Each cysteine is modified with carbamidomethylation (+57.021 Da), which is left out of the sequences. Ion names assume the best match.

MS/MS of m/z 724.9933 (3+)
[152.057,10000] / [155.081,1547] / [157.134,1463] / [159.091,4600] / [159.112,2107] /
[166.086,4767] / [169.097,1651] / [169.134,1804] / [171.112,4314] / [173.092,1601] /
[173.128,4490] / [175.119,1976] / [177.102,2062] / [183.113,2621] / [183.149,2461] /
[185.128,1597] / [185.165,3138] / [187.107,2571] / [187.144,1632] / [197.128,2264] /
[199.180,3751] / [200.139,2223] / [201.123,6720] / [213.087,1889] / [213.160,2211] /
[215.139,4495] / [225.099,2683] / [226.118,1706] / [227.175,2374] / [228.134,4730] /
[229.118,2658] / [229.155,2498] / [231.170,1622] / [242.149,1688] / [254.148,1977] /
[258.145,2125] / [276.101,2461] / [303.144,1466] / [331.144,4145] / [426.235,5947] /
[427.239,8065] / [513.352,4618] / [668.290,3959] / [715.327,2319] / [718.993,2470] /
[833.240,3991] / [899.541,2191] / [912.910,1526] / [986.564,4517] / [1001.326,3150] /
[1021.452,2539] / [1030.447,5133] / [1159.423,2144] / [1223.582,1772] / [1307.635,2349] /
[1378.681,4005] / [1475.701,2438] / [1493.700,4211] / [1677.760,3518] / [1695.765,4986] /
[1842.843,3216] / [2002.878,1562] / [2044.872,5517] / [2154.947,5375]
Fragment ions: y4 at 513.352, y8 at 899.541, y9 +S at 986.564, y13 at 1493.700, y15 +SD at 1695.765, y16 +F at 1842.843, y17 +C at 2002.878, y17+++ at 668.290, y18++ +G at 1030.447, b2 +LG at 171.112, b3 +C at 331.144, b7 at 833.240, b9 +AP at 1001.326, y13-H2O at 1475.701, y15-H2O at 1677.760, y16-H2O++ at 912.910, y18-H2O++ at 1021.452, a3 at 303.144, precursor-H2O+++ at 718.993, immonium W at 159.091
ID: LGCFSDDAPWSGTLDRPLK + a calcium ion in place of two protons (+37.947 Da) (site open), probability 0.90
Neutral mass: 2171.958 Da

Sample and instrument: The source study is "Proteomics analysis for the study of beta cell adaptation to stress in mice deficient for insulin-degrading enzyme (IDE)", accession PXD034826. The sample was prepared from Mus musculus. The proteins were cleaved with trypsin. Tandem mass spectra were obtained on timsTOF. Multiply charged fragments may be listed at their singly charged m/z, since the data were charge-deconvoluted.